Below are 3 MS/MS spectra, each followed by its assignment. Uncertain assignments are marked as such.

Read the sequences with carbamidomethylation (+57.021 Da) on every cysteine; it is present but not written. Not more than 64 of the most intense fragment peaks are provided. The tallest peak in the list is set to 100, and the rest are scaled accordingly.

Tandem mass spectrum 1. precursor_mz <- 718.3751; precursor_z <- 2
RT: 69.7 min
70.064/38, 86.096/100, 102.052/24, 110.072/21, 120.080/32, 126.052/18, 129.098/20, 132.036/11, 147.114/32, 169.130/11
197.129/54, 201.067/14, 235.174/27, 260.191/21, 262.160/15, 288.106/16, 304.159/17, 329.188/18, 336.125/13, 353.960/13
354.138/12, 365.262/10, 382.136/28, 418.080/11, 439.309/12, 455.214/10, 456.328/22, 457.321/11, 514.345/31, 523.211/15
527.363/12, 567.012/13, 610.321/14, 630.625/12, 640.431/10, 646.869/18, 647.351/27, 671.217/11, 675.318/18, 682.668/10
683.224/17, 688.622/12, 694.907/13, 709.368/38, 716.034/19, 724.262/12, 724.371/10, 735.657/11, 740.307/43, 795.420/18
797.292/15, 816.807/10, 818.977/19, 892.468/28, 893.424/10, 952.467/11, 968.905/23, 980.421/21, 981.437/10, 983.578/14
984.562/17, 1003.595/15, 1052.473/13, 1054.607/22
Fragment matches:
86.096,immonium L/I
70.064,immonium P
709.368,p-H2O^2
147.114,y1
382.136,b3
1054.607,y10
110.072,immonium H
980.421,b9
646.869,y12^2
683.224,b6
983.578,y9
527.363,y5
354.138,a3
640.431,y6
What it could be:
* [Formyl]-DTHADDLLAPVLK (0.60)
* DT[Formyl]HADDLLAPVLK (0.15)

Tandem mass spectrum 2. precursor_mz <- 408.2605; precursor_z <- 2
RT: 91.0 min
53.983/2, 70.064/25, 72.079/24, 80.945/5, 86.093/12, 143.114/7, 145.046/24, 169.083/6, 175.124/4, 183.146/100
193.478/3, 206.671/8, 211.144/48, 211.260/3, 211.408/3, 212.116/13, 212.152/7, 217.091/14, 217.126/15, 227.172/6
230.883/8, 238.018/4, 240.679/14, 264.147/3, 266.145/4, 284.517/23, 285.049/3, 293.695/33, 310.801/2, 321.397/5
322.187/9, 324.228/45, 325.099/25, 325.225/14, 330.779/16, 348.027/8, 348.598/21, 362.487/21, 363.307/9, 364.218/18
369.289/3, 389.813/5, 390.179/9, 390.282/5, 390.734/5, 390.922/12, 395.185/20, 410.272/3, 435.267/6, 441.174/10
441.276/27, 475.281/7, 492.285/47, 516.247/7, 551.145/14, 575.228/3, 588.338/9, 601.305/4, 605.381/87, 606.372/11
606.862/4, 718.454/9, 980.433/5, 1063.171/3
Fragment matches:
183.146,a2
605.381,y5
211.144,b2
492.285,y4
324.228,b3
70.064,immonium P
718.454,y6
322.187,y2
435.267,y3
What it could be:
* PILGIFR (0.95)
PTMs: none
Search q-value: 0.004
Specificity: one end was not made by the enzyme

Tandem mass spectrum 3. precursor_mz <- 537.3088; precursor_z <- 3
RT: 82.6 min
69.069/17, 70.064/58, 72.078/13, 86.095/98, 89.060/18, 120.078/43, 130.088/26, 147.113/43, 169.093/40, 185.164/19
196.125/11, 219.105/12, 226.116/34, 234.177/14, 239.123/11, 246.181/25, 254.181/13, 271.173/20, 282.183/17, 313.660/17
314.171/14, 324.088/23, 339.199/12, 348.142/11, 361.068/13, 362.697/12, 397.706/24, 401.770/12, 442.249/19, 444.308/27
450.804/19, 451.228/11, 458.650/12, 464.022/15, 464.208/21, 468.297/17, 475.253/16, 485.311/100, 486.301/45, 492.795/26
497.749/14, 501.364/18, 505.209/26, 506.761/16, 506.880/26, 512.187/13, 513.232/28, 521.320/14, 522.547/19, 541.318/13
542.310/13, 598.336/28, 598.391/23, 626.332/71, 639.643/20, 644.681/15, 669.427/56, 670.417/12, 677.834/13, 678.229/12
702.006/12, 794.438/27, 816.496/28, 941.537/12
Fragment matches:
485.311,y5
86.095,immonium L/I
626.332,b7
70.064,immonium P
669.427,y7
120.078,immonium F
147.113,y1
226.116,internal GPA
598.336,a7
816.496,y8
794.438,b9
492.795,y10^2
130.088,y1-NH3
246.181,y2
598.391,y6
282.183,b3
254.181,a3
72.078,immonium V
What it could be:
* PAIMGVGPAFAIPAAVK (0.99)
PTMs: none
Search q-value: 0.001
Specificity: one end was not made by the enzyme

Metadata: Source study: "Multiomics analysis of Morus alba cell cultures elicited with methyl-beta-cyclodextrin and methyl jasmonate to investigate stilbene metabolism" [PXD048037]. Species sampled: Morus alba. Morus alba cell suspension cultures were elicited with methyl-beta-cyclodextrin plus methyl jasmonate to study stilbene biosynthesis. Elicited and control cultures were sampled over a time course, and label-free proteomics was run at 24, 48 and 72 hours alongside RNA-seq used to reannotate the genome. Digestion was done with trypsin. Mass spectrometer 6550 iFunnel Q-TOF LC/MS, fragmentation CID.